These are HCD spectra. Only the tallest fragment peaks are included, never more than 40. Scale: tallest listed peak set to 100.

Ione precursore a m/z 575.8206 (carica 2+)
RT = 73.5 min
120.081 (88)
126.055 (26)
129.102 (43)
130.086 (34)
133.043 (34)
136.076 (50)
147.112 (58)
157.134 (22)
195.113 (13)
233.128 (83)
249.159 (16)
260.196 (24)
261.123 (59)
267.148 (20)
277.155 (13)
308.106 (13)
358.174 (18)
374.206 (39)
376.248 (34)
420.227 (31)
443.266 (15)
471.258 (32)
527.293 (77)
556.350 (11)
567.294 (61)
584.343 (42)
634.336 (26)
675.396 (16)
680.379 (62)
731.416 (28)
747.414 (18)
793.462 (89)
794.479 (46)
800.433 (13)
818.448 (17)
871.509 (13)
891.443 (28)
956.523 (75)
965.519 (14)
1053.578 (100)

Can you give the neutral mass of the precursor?
Take the m/z, subtract 1.00728, multiply what remains by 2, and you get 1149.627 Da.

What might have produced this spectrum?
* PPYLIFC[Carbamidomethyl]IK, very high

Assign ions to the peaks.
y(1) at 147.112 | y(2) at 260.196 | y(3) at 420.227 | y(4) at 567.294 | y(5) at 680.379 | y(6) at 793.462 | y(7) at 956.523 | y(8) at 1053.578 | y(8) 2+ at 527.293 | b(2) at 195.113 | b(3) at 358.174 | b(4) at 471.258 | b(5) at 584.343 | b(6) at 731.416 | b(7) at 891.443 | y(1)-H2O at 129.102 | y(1)-NH3 at 130.086 | a(4) at 443.266 | a(5) at 556.350 | int PY-CO at 233.128 | int YL-CO at 249.159 | int PY at 261.123 | int YL at 277.155 | int FC[Carbamidomethyl] at 308.106 | int PYL at 374.206 | immonium F at 120.081 | immonium C(cam) at 133.043 | immonium Y at 136.076

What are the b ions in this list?
b2, b3, b4, b5, b6 and b7.

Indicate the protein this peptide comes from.
Ubiquitin carboxyl-terminal hydrolase 39 (USP39, Q53GS9), residues 447 to 455.

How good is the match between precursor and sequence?
The m/z calculates to 575.8201, so the error is +0.9 ppm.

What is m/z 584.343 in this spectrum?
For m/z 584.343, the assignment is b(5): the first 5 residues (PPYLI), charge 1+.